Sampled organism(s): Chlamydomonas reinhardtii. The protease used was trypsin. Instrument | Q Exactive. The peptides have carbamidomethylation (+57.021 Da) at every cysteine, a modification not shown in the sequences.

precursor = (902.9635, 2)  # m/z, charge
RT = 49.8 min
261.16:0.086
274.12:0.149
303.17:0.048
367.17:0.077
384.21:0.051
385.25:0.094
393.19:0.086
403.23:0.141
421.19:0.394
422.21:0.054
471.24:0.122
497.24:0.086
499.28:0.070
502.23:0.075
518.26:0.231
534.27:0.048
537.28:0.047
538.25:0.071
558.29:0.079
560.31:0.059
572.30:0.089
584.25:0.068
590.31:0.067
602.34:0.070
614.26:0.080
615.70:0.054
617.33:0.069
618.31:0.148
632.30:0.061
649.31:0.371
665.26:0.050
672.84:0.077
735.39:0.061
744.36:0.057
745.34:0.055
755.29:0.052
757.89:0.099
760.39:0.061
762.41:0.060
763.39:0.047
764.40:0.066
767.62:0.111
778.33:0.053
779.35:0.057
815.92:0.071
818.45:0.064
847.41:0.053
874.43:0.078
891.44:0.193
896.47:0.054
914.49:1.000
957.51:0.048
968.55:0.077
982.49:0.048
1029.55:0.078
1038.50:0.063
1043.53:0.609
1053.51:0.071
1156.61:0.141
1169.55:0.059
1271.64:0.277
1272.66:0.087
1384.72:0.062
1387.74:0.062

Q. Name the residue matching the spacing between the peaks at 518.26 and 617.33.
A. The two peaks differ by 99.07; this matches valine (V), residue mass 99.07.

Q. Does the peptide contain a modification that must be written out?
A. Negative.

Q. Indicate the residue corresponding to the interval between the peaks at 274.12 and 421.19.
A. The spacing of 147.07 matches phenylalanine (F), whose residue mass is 147.07.

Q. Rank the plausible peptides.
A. CIFLDLEPTVVDEVR
Estimated confidence: 99%
Lower-ranked matches: nothing close

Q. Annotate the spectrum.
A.
y8 914.49
y9 1043.53
b3 421.19
b5 649.31
y11 1271.64
y4 518.26
b7 891.44
b2 274.12
y3 403.23
y10 1156.61
internal LDLE 471.24
y13-NH3^2 757.89
a3 393.19
y5 617.33
y12 1384.72
b6-H2O 744.36
y8-H2O 896.47
b4 534.27